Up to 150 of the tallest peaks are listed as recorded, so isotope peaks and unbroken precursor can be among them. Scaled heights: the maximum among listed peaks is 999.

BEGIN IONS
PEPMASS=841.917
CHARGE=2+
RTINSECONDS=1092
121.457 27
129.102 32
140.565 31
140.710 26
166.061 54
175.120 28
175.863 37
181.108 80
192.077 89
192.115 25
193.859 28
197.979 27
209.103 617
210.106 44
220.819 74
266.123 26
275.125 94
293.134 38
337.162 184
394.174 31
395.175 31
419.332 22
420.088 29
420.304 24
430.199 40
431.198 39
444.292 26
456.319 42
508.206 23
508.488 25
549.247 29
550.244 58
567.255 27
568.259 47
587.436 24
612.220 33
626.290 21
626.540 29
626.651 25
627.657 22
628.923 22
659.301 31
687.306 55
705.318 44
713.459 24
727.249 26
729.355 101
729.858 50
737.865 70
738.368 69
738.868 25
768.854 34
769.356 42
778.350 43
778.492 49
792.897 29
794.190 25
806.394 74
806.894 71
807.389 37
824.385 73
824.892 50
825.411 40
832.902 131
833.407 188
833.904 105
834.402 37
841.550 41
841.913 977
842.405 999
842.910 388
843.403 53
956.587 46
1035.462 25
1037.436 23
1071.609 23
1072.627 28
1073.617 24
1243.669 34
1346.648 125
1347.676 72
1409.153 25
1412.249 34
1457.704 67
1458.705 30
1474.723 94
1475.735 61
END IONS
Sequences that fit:
- AHQCGDDDKTRPLVK - secure
Bonds covered: 9 of 14
Source protein: Telomerase RNA component interacting RNase (TRIR, Q9BQ61)
Residues: 162-176
Protein's organism: Homo sapiens
Neutral mass: 1681.819 Da
Stretches of unproven order: G5-D6, D8-K9, T10-R11, P12-V14
What each peak is: 129.102 y1-H2O+, 181.108 a2+, 209.103 b2+, 210.106 b2+ isotope, 266.123 internal-HQ, 337.162 b3+, 456.319 y4+, 612.220 b6+, 713.459 y6+, 727.249 b7+, 729.355 y13-NH3++, 729.858 y13-NH3++ isotope, 737.865 y13++, 738.368 y13++ isotope, 738.868 y13++ 2nd isotope, 768.854 b14++, 769.356 b14++ isotope, 806.394 y14++, 806.894 y14++ isotope, 807.389 y14++ 2nd isotope, 832.902 parent-H2O++, 833.407 parent-NH3++, 833.904 parent-NH3++ isotope, 834.402 parent-NH3++ 2nd isotope, 841.913 parent++, 956.587 y8+, 1071.609 y9+, 1243.669 y11+, 1346.648 y12+, 1457.704 y13-NH3+, 1458.705 y13-NH3+ isotope, 1474.723 y13+, 1475.735 y13+ isotope

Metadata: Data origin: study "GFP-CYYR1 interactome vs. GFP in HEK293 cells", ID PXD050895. Sample source (organism): Homo sapiens. Recorded for this sample: strain: HEK293; material: cell lysate; extract: GFP-Trap affinity pull-down. Proteins were digested with trypsin. Run on Q Exactive HF-X, fragmented with HCD.